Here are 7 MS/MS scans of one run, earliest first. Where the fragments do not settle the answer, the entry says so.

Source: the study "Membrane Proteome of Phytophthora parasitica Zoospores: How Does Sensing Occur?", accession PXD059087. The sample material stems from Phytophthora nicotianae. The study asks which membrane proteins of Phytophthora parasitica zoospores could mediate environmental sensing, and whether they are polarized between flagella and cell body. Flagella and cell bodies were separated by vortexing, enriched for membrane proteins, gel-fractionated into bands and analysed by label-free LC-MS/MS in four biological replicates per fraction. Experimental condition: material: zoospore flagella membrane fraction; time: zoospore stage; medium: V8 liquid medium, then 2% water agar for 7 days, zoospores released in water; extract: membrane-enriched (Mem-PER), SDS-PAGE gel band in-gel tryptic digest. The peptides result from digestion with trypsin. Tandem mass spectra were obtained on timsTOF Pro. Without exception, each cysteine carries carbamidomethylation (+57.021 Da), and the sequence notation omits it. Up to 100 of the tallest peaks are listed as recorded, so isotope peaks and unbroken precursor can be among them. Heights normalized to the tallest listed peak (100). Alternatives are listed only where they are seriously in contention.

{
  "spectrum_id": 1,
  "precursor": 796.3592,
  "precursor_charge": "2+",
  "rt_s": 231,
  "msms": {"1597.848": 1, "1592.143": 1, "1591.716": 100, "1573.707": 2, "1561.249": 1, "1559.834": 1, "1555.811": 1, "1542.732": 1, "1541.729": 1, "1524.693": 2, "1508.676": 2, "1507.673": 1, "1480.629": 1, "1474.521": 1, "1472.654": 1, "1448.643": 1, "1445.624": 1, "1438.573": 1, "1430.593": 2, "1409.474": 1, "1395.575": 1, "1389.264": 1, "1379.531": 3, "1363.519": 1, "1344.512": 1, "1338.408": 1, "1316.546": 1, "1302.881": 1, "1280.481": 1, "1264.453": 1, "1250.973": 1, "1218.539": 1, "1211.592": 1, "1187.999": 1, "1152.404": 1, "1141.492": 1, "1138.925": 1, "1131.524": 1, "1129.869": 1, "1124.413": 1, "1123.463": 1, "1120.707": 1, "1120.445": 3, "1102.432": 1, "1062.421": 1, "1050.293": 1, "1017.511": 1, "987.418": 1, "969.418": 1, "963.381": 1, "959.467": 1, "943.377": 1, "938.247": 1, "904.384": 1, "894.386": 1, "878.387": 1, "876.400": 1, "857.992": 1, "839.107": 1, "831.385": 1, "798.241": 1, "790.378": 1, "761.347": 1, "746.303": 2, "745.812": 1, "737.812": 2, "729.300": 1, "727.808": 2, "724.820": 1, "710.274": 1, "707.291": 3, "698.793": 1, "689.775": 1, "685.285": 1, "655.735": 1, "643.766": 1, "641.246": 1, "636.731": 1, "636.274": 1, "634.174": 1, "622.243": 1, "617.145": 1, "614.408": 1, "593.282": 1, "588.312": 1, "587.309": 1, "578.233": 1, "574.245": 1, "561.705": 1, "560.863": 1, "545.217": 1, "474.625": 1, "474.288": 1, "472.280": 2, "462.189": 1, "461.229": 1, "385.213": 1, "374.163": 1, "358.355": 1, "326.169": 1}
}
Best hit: ASNTSDGKDEDPVEK
Certainty: 50%
Lower-ranked matches: nothing close
Marked peaks: 1591.716 -> parent; 1120.445 -> b11; 472.280 -> y4; 761.347 -> b8; 1316.546 -> b13; 959.467 -> y8; 1131.524 -> y10; 374.163 -> b4; 587.309 -> y5; 831.385 -> y7; 1102.432 -> b11-H2O; 1218.539 -> y11; 987.418 -> b10-H2O; 588.312 -> y5 13C; 1445.624 -> b14

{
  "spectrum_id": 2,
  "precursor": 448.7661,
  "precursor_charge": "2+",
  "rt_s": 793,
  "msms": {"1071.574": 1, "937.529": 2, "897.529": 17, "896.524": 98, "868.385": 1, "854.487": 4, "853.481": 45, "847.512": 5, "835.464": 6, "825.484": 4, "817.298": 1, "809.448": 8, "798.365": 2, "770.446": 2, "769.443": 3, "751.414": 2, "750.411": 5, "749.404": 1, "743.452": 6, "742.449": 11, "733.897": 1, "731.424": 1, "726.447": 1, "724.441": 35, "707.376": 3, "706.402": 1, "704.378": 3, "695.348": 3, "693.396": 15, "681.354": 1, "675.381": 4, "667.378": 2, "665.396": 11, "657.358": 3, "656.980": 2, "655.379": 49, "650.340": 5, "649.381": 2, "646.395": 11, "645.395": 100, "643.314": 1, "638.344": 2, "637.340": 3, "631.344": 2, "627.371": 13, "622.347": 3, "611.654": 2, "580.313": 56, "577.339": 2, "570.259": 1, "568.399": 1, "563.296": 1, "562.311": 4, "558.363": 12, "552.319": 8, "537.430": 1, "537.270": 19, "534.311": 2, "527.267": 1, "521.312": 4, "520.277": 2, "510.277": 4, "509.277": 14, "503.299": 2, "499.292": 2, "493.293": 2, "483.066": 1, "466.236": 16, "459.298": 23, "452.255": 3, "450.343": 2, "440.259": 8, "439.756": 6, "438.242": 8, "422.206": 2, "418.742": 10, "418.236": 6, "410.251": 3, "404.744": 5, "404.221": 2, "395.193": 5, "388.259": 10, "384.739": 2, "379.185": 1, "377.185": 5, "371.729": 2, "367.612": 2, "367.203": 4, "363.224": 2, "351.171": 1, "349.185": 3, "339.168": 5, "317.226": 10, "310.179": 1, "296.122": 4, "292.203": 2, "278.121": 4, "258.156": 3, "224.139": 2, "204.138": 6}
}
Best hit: AT[Dehydrated]PSVAAIGK
Certainty: 90%
Lower-ranked matches: nothing close
PTMs: dehydration on T2; Bond coverage: 9 of 9
Marked peaks: 645.395 -> y7; 896.524 -> parent; 580.313 -> b7; 724.441 -> y8-H2O; 459.298 -> y5; 897.529 -> parent 13C; 693.396 -> b8; 509.277 -> b6; 558.363 -> y6; 646.395 -> y7 13C; 742.449 -> y8; 317.226 -> y3; 388.259 -> y4; 438.242 -> b5; 440.259 -> parent-NH3²⁺; 552.319 -> a7; 439.756 -> parent-H2O²⁺; 204.138 -> y2; 743.452 -> y8 13C; 750.411 -> b9; 339.168 -> b4; 562.311 -> b7-H2O; 675.381 -> b8-H2O; 825.484 -> y9; 510.277 -> b6 13C; 371.729 -> y8²⁺; 751.414 -> b9 13C; 224.139 -> a3

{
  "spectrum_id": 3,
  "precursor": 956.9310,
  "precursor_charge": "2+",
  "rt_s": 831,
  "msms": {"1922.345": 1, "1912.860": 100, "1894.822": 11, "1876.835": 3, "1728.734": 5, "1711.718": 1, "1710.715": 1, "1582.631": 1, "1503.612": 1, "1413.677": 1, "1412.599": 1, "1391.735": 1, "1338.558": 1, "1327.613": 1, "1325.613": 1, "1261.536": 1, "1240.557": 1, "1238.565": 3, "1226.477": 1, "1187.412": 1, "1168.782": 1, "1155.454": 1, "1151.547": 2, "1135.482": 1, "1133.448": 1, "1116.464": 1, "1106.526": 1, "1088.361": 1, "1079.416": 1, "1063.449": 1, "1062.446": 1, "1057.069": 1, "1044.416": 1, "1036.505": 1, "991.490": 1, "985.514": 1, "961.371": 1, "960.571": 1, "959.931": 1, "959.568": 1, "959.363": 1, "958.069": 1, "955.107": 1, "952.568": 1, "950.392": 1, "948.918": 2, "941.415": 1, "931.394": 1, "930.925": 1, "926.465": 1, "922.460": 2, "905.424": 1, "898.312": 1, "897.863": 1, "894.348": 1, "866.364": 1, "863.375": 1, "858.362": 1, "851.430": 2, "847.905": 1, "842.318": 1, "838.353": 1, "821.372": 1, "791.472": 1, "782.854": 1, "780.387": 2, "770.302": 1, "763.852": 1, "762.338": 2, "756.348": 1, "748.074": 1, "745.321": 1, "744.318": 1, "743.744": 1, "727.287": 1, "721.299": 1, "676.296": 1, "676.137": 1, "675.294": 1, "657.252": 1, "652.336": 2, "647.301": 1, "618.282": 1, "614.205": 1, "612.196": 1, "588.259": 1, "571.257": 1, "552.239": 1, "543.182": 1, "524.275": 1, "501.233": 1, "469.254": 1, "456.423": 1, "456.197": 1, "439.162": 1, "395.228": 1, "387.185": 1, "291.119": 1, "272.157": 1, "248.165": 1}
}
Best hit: AISDNSSSNN[Deamidated]AAQQEFTK
Certainty: 55%
Lower-ranked matches: AISDNSSSN[Deamidated]NAAQQEFTK (confidence 45%)
Localization is not certain.
Marked peaks (best match): 1912.860 -> parent; 1728.734 -> y16; 1238.565 -> y11; 780.387 -> y6; 1151.547 -> y10; 652.336 -> y5; 762.338 -> b8; 922.460 -> y8; 851.430 -> y7; 387.185 -> b4; 588.259 -> b6; 675.294 -> b7; 1261.536 -> b13; 501.233 -> b5; 1133.448 -> b12; 1711.718 -> y16-H2O 13C; 1710.715 -> y16-H2O; 1062.446 -> b11; 1116.464 -> b12-NH3; 1044.416 -> b11-H2O; 1063.449 -> b11 13C; 524.275 -> y4; 858.362 -> b9-H2O; 763.852 -> y14²⁺; 248.165 -> y2; 395.228 -> y3; 676.296 -> b7 13C; 1325.613 -> y12; 744.318 -> b8-H2O; 272.157 -> b3; 905.424 -> y8-NH3; 647.301 -> a7

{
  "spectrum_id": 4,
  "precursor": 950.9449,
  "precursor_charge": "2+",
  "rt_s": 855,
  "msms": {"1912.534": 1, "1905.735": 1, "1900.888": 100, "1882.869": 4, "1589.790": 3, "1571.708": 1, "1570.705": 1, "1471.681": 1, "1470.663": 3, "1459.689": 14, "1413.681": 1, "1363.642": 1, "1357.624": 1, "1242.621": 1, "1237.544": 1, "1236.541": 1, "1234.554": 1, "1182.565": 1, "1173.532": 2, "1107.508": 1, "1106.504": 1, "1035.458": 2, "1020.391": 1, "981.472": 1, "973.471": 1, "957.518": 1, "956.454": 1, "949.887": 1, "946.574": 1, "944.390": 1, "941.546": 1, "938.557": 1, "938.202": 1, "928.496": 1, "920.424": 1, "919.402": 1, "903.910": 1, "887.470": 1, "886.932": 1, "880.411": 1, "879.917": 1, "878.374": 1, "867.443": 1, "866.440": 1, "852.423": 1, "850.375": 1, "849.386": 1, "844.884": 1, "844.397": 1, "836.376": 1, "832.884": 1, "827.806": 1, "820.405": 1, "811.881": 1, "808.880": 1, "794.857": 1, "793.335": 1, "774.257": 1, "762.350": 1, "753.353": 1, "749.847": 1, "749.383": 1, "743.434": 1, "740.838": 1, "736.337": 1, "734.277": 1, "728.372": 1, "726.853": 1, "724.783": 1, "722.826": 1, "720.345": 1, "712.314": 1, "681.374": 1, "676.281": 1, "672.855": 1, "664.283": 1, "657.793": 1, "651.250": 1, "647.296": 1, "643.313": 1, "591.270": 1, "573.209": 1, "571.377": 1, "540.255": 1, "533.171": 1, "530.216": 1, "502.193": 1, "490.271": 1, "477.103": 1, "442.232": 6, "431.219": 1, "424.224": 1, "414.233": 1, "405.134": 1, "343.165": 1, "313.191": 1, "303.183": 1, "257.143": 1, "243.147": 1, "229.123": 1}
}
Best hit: AAAVEPQQADAETEEDVK
Certainty: 90%
Lower-ranked matches: nothing close
PTMs: none; Bond coverage: 10 of 17
Marked peaks: 1900.888 -> parent; 1459.689 -> y13; 442.232 -> b5; 1035.458 -> y9; 879.917 -> y16²⁺; 844.397 -> y15²⁺; 1570.705 -> y14-H2O; 1106.504 -> y10; 720.345 -> y6; 1571.708 -> y14-H2O 13C; 1234.554 -> y11; 920.424 -> y8; 866.440 -> b9; 849.386 -> y7; 867.443 -> b9 13C; 794.857 -> y14²⁺; 424.224 -> b5-H2O; 1107.508 -> y10 13C; 880.411 -> y16²⁺ 13C; 313.191 -> b4; 981.472 -> b10

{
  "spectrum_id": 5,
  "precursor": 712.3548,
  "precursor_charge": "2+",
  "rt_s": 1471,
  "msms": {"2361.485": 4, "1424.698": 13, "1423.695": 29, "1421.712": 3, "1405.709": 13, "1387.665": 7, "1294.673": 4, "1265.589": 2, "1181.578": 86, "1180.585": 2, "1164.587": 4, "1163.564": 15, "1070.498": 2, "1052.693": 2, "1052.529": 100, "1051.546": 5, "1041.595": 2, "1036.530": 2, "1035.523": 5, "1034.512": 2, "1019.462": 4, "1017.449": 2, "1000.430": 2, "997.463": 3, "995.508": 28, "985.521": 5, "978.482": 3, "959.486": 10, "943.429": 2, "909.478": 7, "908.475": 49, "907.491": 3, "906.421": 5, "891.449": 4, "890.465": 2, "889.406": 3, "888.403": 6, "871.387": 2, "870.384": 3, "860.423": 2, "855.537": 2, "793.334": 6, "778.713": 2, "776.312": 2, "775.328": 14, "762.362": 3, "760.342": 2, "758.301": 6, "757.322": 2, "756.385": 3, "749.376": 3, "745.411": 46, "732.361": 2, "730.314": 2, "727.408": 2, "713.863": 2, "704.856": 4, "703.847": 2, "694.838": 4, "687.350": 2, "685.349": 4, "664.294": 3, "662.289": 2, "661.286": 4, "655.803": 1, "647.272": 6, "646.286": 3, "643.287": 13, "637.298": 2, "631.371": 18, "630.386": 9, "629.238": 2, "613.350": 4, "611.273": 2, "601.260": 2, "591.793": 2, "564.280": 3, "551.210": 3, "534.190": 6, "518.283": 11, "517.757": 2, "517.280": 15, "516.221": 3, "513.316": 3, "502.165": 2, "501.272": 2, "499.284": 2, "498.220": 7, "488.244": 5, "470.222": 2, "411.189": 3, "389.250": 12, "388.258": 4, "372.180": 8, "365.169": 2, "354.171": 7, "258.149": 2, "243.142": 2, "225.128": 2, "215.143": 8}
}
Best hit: EIEGSYNLELQ[Deamidated]K
Certainty: 75%
Lower-ranked matches: nothing close
Marked peaks: 1052.529 -> y9; 1181.578 -> y10; 908.475 -> y7; 745.411 -> y6; 1423.695 -> parent; 995.508 -> y8; 631.371 -> y5; 1163.564 -> y10-H2O; 775.328 -> b7-H2O; 1424.698 -> parent 13C; 372.180 -> b3; 215.143 -> a2; 909.478 -> y7 13C; 354.171 -> b3-H2O; 498.220 -> b5-H2O; 793.334 -> b7; 888.403 -> b8-H2O; 906.421 -> b8; 1035.523 -> y9-NH3; 1294.673 -> y11; 613.350 -> y5-H2O; 891.449 -> y7-NH3; 661.286 -> b6-H2O; 411.189 -> b4-H2O; 978.482 -> y8-NH3; 889.406 -> b8-H2O 13C; 516.221 -> b5; 225.128 -> b2-H2O; 727.408 -> y6-H2O; 662.289 -> b6-H2O 13C; 517.757 -> y9-H2O²⁺; 703.847 -> parent-NH3²⁺; 1036.530 -> y9-NH3 13C; 1017.449 -> b9-H2O; 776.312 -> b7-NH3; 890.465 -> y7-H2O; 1034.512 -> y9-H2O

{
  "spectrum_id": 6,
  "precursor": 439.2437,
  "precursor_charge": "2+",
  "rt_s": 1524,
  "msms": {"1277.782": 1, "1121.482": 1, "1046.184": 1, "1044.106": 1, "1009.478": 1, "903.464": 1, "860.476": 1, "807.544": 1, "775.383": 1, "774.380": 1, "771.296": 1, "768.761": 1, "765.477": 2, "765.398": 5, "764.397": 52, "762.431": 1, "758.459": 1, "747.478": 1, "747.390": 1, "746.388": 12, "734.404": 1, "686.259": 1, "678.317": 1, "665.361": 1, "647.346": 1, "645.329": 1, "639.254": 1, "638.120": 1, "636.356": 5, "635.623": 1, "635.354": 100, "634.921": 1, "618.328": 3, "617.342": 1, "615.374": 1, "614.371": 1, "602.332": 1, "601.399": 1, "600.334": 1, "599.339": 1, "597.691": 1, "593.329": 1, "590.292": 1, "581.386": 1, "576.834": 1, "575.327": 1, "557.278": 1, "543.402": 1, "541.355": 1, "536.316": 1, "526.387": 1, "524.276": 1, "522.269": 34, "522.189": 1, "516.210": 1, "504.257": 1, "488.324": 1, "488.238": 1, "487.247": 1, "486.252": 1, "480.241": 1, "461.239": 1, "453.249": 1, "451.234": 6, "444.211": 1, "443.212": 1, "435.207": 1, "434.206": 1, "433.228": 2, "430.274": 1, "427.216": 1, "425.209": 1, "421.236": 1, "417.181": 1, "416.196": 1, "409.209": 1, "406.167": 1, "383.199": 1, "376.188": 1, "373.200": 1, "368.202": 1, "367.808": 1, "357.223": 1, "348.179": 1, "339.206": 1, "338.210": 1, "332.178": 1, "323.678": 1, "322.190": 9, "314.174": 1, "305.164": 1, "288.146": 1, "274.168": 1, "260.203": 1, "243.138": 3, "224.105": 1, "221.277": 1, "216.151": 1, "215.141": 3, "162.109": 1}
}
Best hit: LELAQ[Deamidated]FR
Certainty: 99%
Lower-ranked matches: nothing close
PTMs: deamidation on Q5; Bond coverage: 5 of 6; Source protein: ATP synthase subunit alpha (atp1, A0A222AK68); Species: Phytophthora nicotianae
Marked peaks: 635.354 -> y5; 764.397 -> y6; 522.269 -> y4; 746.388 -> y6-H2O; 322.190 -> y2; 451.234 -> y3; 636.356 -> y5 13C; 765.398 -> y6 13C; 618.328 -> y5-NH3; 243.138 -> b2; 215.141 -> a2; 314.174 -> internal-ELA; 305.164 -> y2-NH3; 338.210 -> b3-H2O; 504.257 -> y4-H2O; 461.239 -> internal-LAQ[Deamidated]F; 434.206 -> y3-NH3; 747.390 -> y6-H2O 13C

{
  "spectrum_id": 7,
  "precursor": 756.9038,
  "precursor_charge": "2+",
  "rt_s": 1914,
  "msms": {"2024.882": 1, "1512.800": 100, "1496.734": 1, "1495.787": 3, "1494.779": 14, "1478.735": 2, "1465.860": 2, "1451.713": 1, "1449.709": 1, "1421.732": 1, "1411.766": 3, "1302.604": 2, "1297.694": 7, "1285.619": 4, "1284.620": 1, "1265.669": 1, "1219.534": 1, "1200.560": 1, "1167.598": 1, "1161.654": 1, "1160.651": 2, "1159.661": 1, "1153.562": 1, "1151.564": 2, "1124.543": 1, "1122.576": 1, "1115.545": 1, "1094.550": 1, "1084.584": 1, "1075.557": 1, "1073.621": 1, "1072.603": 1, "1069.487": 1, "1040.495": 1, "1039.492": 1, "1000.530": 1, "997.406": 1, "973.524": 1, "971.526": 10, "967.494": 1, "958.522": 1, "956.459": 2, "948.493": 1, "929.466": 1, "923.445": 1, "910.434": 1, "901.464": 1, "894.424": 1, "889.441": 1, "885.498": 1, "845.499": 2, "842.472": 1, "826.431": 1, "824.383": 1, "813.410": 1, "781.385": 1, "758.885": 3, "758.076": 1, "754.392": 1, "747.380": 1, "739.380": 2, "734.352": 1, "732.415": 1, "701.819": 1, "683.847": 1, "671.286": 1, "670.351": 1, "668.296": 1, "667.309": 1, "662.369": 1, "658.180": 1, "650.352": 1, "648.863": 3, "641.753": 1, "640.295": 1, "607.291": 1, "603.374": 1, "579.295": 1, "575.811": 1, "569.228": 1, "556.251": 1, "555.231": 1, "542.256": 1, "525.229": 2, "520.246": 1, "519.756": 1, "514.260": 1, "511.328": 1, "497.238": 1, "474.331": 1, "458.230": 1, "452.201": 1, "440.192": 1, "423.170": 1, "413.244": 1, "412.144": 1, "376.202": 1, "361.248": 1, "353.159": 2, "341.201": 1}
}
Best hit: TNHSN[Deamidated]ILEEILTK
Certainty: 85%
Lower-ranked matches: nothing close
PTMs: deamidation on N5; Bond coverage: 11 of 12; Source protein: ATP synthase subunit alpha (atp1, A0A222AK68); Species: Phytophthora nicotianae
Marked peaks: 1512.800 -> parent; 1297.694 -> y11; 1411.766 -> y12; 353.159 -> b3; 1160.651 -> y10; 845.499 -> y7; 1265.669 -> b11; 1039.492 -> b9; 603.374 -> y5; 1073.621 -> y9; 910.434 -> b8; 781.385 -> b7; 440.192 -> b4; 732.415 -> y6; 668.296 -> b6; 361.248 -> y3; 423.170 -> b4-NH3; 520.246 -> b9²⁺; 474.331 -> y4; 1161.654 -> y10 13C; 1040.495 -> b9 13C; 683.847 -> b12²⁺